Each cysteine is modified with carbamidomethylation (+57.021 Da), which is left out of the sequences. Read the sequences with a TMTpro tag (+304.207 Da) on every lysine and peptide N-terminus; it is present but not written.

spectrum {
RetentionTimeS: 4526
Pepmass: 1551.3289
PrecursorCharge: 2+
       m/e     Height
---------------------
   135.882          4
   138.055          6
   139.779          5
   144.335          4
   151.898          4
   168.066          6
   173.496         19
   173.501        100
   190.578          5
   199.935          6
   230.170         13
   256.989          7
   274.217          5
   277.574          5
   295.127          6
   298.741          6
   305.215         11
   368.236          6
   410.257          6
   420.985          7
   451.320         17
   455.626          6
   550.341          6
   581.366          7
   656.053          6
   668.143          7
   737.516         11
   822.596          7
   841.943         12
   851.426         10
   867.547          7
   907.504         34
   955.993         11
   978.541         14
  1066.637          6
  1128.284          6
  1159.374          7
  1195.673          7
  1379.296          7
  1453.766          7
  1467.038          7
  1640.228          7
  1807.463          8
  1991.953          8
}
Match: KAEEEEEIDIDLTAPETEK
How sure: 90%
Alternative assignments: none
Modifications: only the fixed ones
Molecular formula: C116[13C]21H224N24[15N]6O49
Theoretical neutral mass: 3100.6485 Da
Share of listed intensity explained: 24%
Bonds covered: 7 of 18
From protein: Purkinje cell protein 4-like 1 (Pcp4l1, A0A8I6AUS6)
Location: 34-52
Assignments: 305.215 is tag ion, 451.320 is y1, 737.516 is b1, 907.504 is y5, 978.541 is y6, 1066.637 is b4, 1195.673 is b5, 1453.766 is b7

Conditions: Sample from Rattus norvegicus. Recorded for this sample: material: whole brain. Enzyme used for proteolysis: trypsin. Acquired on Orbitrap Fusion with HCD.